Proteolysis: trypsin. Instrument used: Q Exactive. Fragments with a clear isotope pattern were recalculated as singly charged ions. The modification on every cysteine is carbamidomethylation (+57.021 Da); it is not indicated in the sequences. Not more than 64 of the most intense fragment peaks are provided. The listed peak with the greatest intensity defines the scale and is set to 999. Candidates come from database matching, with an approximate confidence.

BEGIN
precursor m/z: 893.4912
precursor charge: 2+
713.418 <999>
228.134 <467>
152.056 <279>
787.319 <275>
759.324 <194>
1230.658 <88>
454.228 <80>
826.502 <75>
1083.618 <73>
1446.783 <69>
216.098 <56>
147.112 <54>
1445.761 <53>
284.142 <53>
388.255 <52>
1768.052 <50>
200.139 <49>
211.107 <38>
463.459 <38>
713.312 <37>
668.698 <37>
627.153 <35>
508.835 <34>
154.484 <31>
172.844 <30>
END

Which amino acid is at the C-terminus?
Lysine, symbol K.

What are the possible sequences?
LNISQFEQIPLDQLK
Estimated confidence: 99%

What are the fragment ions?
{"147.112": "y_1", "388.255": "y_3", "713.418": "y_6", "826.502": "y_7", "1445.761": "y_12", "228.134": "b_2", "211.107": "b_2-NH3", "200.139": "a_2", "216.098": "int. SQ", "454.228": "int. PLDQ"}

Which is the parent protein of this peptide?
Nuclear anchorage protein 1 (anc-1, Q9N4M4), residues 3845 to 3859.